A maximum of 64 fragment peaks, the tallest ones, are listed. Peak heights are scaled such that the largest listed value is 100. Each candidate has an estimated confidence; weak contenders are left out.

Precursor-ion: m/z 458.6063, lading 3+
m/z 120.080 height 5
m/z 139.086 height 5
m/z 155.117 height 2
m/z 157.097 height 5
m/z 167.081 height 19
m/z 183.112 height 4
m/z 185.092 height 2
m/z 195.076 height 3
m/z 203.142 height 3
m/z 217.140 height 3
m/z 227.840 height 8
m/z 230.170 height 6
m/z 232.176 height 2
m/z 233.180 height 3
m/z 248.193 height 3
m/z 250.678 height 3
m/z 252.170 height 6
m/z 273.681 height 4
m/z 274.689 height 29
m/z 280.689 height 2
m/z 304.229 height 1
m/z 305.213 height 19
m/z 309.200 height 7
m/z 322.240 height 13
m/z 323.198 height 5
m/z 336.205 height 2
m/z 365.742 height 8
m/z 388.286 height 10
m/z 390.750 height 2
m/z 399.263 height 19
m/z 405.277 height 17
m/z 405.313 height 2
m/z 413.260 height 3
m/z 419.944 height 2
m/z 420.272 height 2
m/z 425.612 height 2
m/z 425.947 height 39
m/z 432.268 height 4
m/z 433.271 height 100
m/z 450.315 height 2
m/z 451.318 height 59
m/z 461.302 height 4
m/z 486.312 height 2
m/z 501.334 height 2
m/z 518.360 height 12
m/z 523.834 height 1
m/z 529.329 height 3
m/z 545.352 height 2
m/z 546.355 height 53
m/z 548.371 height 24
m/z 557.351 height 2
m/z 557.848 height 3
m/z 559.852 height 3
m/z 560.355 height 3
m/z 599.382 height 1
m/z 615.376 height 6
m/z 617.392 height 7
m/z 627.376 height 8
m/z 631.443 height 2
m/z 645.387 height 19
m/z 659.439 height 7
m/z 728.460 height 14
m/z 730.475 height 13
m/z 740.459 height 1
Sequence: [TMTpro]-AGLIS[Phospho]PK[TMTpro] 60%; else [TMTpro]-AGLIPS[Phospho]K[TMTpro] 10%
Fragment matches, taking the likeliest candidate: 451.318 [y1], 548.371 [y2], 274.689 [y2(2+)], 433.271 [b2], 546.355 [b3], 659.439 [b4], 617.392 [y3-H3PO4], 309.200 [y3-H3PO4(2+)], 730.475 [y4-H3PO4], 365.742 [y4-H3PO4(2+)], 728.460 [b5-H3PO4], 405.277 [a2], 518.360 [a3], 631.443 [a4], 425.947 [precursor-H3PO4(3+)], 305.213 [whole tag]

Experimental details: Species: Homo sapiens. The sample: method: TMTpro 18-plex, Orbitrap HCD MS2. Protein cleavage by trypsin. MS/MS fragmentation: HCD.